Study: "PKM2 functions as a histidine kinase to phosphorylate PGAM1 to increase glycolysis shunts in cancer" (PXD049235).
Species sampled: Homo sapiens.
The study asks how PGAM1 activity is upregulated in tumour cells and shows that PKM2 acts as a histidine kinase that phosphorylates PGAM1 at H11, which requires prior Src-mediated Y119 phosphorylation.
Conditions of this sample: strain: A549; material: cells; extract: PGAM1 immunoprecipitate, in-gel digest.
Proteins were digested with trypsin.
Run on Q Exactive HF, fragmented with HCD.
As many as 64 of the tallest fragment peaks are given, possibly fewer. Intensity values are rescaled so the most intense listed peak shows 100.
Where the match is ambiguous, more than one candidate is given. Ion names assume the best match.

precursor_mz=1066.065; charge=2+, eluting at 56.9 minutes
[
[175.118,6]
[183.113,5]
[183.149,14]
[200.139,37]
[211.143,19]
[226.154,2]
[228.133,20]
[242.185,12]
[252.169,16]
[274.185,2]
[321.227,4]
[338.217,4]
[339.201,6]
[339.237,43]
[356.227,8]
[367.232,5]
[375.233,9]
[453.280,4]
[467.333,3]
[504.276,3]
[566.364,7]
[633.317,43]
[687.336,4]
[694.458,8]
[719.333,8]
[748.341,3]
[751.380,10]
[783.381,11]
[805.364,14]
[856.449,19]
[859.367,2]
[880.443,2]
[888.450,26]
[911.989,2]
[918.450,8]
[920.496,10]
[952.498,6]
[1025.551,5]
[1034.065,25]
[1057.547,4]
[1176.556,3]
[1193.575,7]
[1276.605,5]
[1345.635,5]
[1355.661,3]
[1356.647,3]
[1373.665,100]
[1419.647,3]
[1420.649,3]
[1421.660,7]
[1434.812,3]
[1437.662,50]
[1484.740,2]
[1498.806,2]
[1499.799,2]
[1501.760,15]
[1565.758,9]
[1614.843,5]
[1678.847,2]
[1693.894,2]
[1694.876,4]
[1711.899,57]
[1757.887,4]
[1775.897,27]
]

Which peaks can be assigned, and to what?
175.118 y1, 274.185 y2, 375.233 y3, 504.276 y4, 633.317 y5, 748.341 y6, 805.364 y7, 918.450 y8, 1193.575 y10, 1437.662 y12, 719.333 y12 2+, 1565.758 y13, 783.381 y13 2+, 1678.847 y14, 1775.897 y15, 888.450 y15 2+, 952.498 y16 2+, 228.133 b2, 356.227 b3, 453.280 b4, 566.364 b5, 694.458 b6, 1498.806 b13, 1176.556 y10-NH3, 1276.605 y11-CH4SO, 1373.665 y12-CH4SO, 1419.647 y12-H2O, 687.336 y12-CH4SO 2+, 1501.760 y13-CH4SO, 751.380 y13-CH4SO 2+, 1614.843 y14-CH4SO, 1711.899 y15-CH4SO, 1757.887 y15-H2O, 856.449 y15-CH4SO 2+, 920.496 y16-CH4SO 2+, 338.217 b3-H2O, 339.201 b3-NH3, 1434.812 b13-CH4SO, 200.139 a2, 1034.065 parent-CH4SO 2+, 1057.547 parent-NH3 2+, 183.149 internal-PI-CO, 211.143 internal-PI, 226.154 internal-KP, 242.185 internal-LK, 339.237 internal-LKP, 467.333 internal-KPIK, 1420.649 y12-H2O iso1, 1499.799 b13 iso1

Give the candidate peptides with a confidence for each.
NLKPIKPM[Oxidation]QFLGDEETVR [confident, 99%]